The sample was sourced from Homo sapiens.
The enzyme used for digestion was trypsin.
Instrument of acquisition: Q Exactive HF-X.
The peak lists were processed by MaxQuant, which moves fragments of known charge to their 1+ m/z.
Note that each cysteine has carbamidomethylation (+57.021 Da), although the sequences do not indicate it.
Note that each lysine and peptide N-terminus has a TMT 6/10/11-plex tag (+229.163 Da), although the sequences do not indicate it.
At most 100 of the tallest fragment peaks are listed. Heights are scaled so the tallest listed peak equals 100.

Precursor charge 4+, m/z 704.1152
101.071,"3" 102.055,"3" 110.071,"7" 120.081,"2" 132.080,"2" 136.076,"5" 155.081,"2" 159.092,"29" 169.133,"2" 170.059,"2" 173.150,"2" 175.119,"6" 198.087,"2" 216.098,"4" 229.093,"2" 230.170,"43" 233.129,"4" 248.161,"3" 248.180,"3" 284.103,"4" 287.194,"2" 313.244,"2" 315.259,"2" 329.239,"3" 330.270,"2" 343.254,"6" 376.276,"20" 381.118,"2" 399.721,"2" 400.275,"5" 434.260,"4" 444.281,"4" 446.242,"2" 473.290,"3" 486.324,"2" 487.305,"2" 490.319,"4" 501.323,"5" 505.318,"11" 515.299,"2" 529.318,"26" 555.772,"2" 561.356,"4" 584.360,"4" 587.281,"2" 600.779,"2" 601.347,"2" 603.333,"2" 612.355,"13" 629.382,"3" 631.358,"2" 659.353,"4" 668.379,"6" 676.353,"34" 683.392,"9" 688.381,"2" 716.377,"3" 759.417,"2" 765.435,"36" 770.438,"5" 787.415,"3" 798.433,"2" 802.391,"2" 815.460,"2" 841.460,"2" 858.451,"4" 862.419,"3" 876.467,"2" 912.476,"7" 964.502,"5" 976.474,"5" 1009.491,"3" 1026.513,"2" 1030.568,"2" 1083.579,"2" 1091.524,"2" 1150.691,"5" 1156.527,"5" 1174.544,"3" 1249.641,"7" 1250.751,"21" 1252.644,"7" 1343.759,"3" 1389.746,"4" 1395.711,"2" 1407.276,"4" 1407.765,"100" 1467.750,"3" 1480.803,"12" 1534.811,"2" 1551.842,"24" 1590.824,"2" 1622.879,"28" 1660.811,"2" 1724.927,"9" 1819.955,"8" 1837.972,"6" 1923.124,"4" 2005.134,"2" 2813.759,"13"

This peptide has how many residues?
It has 18 residues.

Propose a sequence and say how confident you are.
LGEM[Oxidation]WNNTAADDKQPYEK
P(correct): 0.99

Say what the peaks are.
{"101.071": "Q immonium", "102.055": "E immonium", "136.076": "Y immonium", "159.092": "W immonium", "198.087": "NT-18 internal", "216.098": "NT internal", "229.093": "NN internal", "230.170": "whole tag", "315.259": "a1", "343.254": "b1", "376.276": "y1", "400.275": "b2", "473.290": "DK internal", "486.324": "KQ internal", "487.305": "y2-18", "501.323": "a3", "505.318": "y2", "529.318": "b3", "601.347": "DKQ internal", "612.355": "b4-64", "659.353": "ADDK internal", "668.379": "y3", "676.353": "b4", "683.392": "y7^2", "716.377": "DDKQ internal", "765.435": "y4", "798.433": "b5-64", "876.467": "y5-17", "912.476": "b6-64", "976.474": "b6", "1026.513": "b7-64", "1174.544": "b8-17", "1250.751": "y6", "1480.803": "y8", "1534.811": "y9-17", "1551.842": "y9", "1622.879": "y10", "1819.955": "y12-18", "1837.972": "y12"}

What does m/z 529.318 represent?
The m/z 529.318 peak is b3, meaning the first 3 residues (LGE), charge 1+.

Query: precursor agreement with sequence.
With a calculated m/z of 704.1150, the error comes to +0.2 ppm.

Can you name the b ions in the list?
b1, b2, b3, b4 and b6.